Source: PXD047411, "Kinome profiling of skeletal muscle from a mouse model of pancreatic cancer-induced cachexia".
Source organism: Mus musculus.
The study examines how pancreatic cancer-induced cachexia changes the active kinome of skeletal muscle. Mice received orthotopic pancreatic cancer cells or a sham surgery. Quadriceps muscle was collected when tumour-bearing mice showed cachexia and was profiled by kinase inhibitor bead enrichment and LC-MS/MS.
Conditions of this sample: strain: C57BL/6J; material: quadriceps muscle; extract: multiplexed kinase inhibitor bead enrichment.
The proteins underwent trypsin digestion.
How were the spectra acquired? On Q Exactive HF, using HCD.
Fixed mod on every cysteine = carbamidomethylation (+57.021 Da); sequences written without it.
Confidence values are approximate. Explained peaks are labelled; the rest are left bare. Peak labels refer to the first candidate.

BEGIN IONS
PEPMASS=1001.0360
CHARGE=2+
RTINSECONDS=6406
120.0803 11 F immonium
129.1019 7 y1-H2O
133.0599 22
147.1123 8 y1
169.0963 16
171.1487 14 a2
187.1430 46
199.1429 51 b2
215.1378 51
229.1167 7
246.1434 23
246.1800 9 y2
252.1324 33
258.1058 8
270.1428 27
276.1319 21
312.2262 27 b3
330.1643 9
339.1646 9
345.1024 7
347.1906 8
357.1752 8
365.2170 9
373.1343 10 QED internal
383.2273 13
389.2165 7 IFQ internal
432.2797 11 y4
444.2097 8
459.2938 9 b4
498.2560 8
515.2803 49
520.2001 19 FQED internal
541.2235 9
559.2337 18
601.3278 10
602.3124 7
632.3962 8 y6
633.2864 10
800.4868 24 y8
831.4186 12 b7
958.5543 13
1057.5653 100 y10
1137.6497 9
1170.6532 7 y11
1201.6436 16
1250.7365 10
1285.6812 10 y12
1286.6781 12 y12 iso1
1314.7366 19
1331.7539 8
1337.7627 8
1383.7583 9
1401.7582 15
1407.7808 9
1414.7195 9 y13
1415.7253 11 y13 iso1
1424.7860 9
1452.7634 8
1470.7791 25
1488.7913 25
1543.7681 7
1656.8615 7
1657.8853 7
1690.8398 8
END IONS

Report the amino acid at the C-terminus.
The residue is lysine (K).

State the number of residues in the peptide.
Residues: 18.

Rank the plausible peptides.
VVIFQEDIPCPASLSVVK [almost certain]